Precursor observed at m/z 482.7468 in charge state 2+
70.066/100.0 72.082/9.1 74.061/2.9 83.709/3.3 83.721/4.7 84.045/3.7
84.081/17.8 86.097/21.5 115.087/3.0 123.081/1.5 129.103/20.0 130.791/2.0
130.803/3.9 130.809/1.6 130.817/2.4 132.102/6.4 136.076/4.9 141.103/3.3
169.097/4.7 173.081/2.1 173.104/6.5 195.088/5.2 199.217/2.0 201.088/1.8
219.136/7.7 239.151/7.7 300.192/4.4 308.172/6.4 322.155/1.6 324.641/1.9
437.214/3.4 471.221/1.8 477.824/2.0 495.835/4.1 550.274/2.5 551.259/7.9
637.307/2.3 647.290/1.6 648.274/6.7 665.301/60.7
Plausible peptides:
- GHLENNPAL (almost certain, 99%)
Modified residues: none
Chemical formula: C41H65N13O14
Bond coverage: 6 of 8
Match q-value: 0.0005
Fragment annotation:
70.066/100.0[imm. P] 72.082/9.1[?] 74.061/2.9[?] 83.709/3.3[?] 83.721/4.7[?] 84.045/3.7[imm. E-H2O]
84.081/17.8[?] 86.097/21.5[imm. L/I] 115.087/3.0[?] 123.081/1.5[?] 129.103/20.0[?] 130.791/2.0[?]
130.803/3.9[?] 130.809/1.6[?] 130.817/2.4[?] 132.102/6.4[y1+] 136.076/4.9[?] 141.103/3.3[int. PA-CO]
169.097/4.7[int. PA] 173.081/2.1[?] 173.104/6.5[?] 195.088/5.2[b2+] 199.217/2.0[?] 201.088/1.8[?]
219.136/7.7[?] 239.151/7.7[?] 300.192/4.4[y3+] 308.172/6.4[b3+] 322.155/1.6[?] 324.641/1.9[b6-NH3++]
437.214/3.4[b4+] 471.221/1.8[int. LENN] 477.824/2.0[?] 495.835/4.1[?] 550.274/2.5[?] 551.259/7.9[b5+]
637.307/2.3[a6+] 647.290/1.6[b6-H2O+] 648.274/6.7[b6-NH3+] 665.301/60.7[b6+]

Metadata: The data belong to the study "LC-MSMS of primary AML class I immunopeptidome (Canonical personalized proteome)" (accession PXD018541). Taxon: Homo sapiens. Experimental condition: material: leukemic blasts; clinical group: acute myeloid leukemia; extract: MHC class I peptides. A protease was not used on the sample before the peptides were measured. The spectra were recorded on Q Exactive HF.